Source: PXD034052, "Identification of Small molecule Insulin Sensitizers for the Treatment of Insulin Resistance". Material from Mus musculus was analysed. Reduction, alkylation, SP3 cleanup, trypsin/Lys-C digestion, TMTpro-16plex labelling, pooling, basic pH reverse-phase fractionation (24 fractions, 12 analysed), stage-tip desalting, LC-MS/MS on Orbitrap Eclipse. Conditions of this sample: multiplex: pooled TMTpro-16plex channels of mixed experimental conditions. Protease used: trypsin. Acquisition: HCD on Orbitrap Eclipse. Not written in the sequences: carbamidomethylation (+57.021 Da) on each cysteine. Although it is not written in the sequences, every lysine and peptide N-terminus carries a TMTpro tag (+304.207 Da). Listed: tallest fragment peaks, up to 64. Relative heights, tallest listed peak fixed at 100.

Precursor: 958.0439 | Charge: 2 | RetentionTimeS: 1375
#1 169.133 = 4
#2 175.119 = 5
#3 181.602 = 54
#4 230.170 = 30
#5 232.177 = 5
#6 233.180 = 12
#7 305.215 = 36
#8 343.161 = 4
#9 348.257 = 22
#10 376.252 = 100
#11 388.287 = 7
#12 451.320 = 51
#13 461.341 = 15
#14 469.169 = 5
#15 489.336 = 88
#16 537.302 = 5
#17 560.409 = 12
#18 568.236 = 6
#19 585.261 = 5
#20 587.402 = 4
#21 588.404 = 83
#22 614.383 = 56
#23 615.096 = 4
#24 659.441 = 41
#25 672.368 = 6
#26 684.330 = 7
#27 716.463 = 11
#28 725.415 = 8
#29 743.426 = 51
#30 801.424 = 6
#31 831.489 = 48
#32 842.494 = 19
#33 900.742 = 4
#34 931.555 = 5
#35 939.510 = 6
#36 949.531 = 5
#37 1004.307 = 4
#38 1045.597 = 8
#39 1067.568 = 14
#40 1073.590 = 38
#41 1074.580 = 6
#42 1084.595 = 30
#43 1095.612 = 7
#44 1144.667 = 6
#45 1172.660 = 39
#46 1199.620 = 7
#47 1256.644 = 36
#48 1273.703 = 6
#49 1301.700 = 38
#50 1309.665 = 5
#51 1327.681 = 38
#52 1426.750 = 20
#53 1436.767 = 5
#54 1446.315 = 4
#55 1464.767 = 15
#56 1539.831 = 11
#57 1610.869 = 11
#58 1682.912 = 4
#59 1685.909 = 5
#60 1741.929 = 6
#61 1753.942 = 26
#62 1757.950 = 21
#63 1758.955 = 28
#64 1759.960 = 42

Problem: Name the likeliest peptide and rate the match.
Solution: AIVAGDQNVEYK
How sure: 0.99

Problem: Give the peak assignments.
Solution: 451.320 is y1; 614.383 is y2; 743.426 is y3; 842.494 is y4; 1084.595 is y6; 1199.620 is y7; 1256.644 is y8; 1327.681 is y9; 1426.750 is y10; 1539.831 is y11; 376.252 is b1; 489.336 is b2; 588.404 is b3; 659.441 is b4; 716.463 is b5; 831.489 is b6; 1073.590 is b8; 1172.660 is b9; 1301.700 is b10; 1464.767 is b11; 725.415 is y3-H2O; 939.510 is y5-NH3; 1067.568 is y6-NH3; 1309.665 is y9-H2O; 348.257 is a1; 461.341 is a2; 560.409 is a3; 1045.597 is a8; 1144.667 is a9; 1273.703 is a10; 1436.767 is a11; 949.531 is precursor-NH3^2+; 343.161 is int NVE; 305.215 is cleaved tag

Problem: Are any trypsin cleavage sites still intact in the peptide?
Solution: None present.

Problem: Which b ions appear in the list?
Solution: b1, b2, b3, b4, b5, b6, b8, b9, b10 and b11.